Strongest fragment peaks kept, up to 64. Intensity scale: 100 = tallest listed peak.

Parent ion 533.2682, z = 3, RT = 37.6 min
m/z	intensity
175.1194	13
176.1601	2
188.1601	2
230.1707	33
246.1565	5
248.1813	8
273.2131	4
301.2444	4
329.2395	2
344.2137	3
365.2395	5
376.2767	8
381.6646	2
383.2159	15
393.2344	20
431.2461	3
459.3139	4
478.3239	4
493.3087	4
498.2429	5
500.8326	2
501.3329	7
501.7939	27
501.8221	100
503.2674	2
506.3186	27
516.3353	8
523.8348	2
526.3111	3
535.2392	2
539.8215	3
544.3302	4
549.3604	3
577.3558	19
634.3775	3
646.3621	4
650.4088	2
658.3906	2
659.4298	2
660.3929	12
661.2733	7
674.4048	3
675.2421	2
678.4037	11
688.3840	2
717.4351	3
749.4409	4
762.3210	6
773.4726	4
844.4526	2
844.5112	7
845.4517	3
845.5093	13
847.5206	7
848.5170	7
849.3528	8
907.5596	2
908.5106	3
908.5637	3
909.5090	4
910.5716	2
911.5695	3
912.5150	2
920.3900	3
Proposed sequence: (+229.16)-YLATASTM(+31.99)DHAR (0.90)
PTMs: a TMT 6/10/11-plex tag on the N-terminus and dioxidation on M8
Chemical formula: C64[13C]4H109N18[15N]O23S
Precursor mass error: +3.7 ppm
Protein match: Myelin basic protein (Mbp, P04370)
Peak assignments: {"whole tag": 230.1707, "b2": 506.3186, "b1": 393.2344, "b3": 577.3558, "y3": 383.2159, "y1": 175.1194, "b4-18": 660.3929, "b4": 678.4037, "y7": 849.3528, "y5": 661.2733, "y6": 762.3210, "y2": 246.1565, "a1": 365.2395, "y4": 498.2429, "a2": 478.3239, "b5": 749.4409, "a3": 549.3604, "y8": 920.3900, "y6(2+)": 381.6646, "a4": 650.4088}

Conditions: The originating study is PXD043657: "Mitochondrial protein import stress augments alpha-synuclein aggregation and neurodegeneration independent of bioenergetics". Taxon: Mus musculus. Sample conditions: material: spinal cord, Triton X-100 insoluble fraction; extract: 0.5% Triton X-100 insoluble fraction. Proteolysis was carried out with trypsin. Which instrument? Orbitrap Fusion Lumos.